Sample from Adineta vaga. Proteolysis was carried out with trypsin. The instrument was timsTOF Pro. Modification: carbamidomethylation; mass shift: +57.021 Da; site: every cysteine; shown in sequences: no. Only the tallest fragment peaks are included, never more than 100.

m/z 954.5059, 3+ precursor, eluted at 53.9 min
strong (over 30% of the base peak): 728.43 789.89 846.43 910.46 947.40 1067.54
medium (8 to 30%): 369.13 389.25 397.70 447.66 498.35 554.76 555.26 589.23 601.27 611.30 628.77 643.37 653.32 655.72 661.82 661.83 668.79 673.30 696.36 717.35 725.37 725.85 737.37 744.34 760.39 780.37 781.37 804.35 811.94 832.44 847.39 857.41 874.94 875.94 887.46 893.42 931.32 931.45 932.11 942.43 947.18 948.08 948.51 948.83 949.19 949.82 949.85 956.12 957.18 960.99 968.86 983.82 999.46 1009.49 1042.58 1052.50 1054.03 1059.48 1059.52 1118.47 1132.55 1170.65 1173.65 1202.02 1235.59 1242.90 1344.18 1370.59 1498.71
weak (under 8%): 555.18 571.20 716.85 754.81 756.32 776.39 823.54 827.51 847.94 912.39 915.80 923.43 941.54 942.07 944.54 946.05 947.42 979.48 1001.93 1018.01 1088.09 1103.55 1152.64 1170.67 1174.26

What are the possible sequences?
RTHVQDGEAGGITQQIGATNVPLETIR (high, 99%)

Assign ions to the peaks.
389.25 -> y3 | 397.70 -> b7^2+ | 554.76 -> b11^2+ | 555.26 -> b11^2+ isotope | 611.30 -> b12^2+ | 653.32 -> b13-NH3^2+ | 661.83 -> b13^2+ | 716.85 -> b14-H2O^2+ | 717.35 -> b14-NH3^2+ | 725.85 -> b14^2+ | 728.43 -> y6 | 737.37 -> b6 | 776.39 -> b7-H2O | 781.37 -> b15-NH3^2+ | 789.89 -> b15^2+ | 811.94 -> y15-H2O^2+ | 827.51 -> y7 | 846.43 -> b16^2+ | 874.94 -> b17^2+ | 910.46 -> b18^2+ | 923.43 -> b8 | 941.54 -> y8 | 948.51 -> prec-H2O^3+ | 948.83 -> prec-NH3^3+ | 960.99 -> b19^2+ | 1009.49 -> b20-NH3^2+ | 1018.01 -> b20^2+ | 1042.58 -> y9 | 1067.54 -> b21^2+ | 1152.64 -> y11-H2O | 1170.65 -> y11 | 1344.18 -> b26^2+